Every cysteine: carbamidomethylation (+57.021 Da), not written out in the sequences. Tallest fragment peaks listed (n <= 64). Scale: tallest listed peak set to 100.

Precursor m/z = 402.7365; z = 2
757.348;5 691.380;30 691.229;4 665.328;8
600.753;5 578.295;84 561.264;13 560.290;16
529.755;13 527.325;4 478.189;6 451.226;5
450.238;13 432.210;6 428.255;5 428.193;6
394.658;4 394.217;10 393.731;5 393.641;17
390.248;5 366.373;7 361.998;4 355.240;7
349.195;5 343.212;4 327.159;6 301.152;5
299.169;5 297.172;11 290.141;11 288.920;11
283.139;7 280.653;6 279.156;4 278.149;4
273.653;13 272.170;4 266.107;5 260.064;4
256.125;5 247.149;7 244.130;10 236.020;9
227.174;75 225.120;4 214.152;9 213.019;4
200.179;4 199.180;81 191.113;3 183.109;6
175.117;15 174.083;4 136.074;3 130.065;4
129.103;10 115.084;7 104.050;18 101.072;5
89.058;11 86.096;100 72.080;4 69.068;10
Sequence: LLQTAMK
ID confidence: very likely
Mods: none
Formula: C35H65N9O10S
Matched intensity: 61%
Cleavages seen: 5 of 6
Protein match: Endoglucanase (L484_015352, W9RC29)
Protein positions: 204-210
Order taken from the database: M6-K7
Fragment ions: 86.096: immonium L/I, 578.295: y5, 199.180: a2, 227.174: b2, 691.380: y6, 104.050: immonium M, 560.290: y5-H2O, 450.238: y4, 561.264: y5-NH3, 394.217: prec-NH3++, 129.103: y1-H2O, 355.240: b3, 283.139: int QTA-H2O, 349.195: y3, 393.731: prec-H2O++, 301.152: int QTA, 278.149: y2, 527.325: b5

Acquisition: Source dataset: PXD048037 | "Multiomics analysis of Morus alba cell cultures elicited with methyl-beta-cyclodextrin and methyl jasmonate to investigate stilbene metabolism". Organism: Morus alba. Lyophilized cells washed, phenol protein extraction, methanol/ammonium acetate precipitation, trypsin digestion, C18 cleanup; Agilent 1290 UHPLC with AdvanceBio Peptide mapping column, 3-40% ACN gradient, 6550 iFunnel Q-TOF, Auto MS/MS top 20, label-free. Digest: trypsin. Fragment spectra were generated by CID and measured on 6550 iFunnel Q-TOF LC/MS.